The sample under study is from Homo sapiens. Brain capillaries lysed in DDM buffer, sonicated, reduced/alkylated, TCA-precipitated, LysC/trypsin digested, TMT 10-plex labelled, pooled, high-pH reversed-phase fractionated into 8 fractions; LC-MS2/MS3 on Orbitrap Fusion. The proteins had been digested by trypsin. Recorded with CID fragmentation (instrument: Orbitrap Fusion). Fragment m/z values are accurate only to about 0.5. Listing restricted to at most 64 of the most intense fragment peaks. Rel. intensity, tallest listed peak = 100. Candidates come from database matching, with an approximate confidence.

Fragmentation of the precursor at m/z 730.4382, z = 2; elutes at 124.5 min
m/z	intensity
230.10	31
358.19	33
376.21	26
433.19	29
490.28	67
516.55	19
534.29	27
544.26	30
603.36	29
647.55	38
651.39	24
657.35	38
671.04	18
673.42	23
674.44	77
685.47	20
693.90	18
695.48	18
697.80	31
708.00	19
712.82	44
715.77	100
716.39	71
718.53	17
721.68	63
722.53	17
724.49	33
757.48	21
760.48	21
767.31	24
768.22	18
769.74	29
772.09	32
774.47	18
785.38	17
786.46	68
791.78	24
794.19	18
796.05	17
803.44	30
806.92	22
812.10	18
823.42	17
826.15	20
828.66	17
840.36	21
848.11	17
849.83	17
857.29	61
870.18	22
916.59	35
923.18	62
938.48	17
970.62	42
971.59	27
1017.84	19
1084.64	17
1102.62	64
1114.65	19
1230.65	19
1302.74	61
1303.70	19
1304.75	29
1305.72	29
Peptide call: [+229.1629]-QWLEALGGK[+229.1629]
Chance of being right: 99%
Matched intensity: 35% | Bond coverage: 8 of 8 | Protein match: Rho GTPase-activating protein 10 (ARHGAP10, A1A4S6) | Location: 362-370 | Organism: Homo sapiens | Neutral mass: 1458.862 Da | Order not shown by the fragments: none
Peak identities:
230.10	31	none
358.19	33	b1
376.21	26	y1
433.19	29	y2
490.28	67	y3
516.55	19	none
534.29	27	none
544.26	30	b2
603.36	29	y4
647.55	38	none
651.39	24	none
657.35	38	b3
671.04	18	none
673.42	23	none
674.44	77	y5
685.47	20	none
693.90	18	none
695.48	18	none
697.80	31	none
708.00	19	none
712.82	44	none
715.77	100	none
716.39	71	none
718.53	17	none
721.68	63	p-18^2
722.53	17	none
724.49	33	none
757.48	21	none
760.48	21	none
767.31	24	none
768.22	18	none
769.74	29	none
772.09	32	none
774.47	18	none
785.38	17	none
786.46	68	b4
791.78	24	none
794.19	18	none
796.05	17	none
803.44	30	y6
806.92	22	none
812.10	18	none
823.42	17	none
826.15	20	none
828.66	17	none
840.36	21	b5-17
848.11	17	none
849.83	17	none
857.29	61	none
870.18	22	none
916.59	35	y7
923.18	62	none
938.48	17	none
970.62	42	b6
971.59	27	b6 13C
1017.84	19	none
1084.64	17	b8 or y8-18
1102.62	64	y8
1114.65	19	none
1230.65	19	none
1302.74	61	none
1303.70	19	none
1304.75	29	none
1305.72	29	none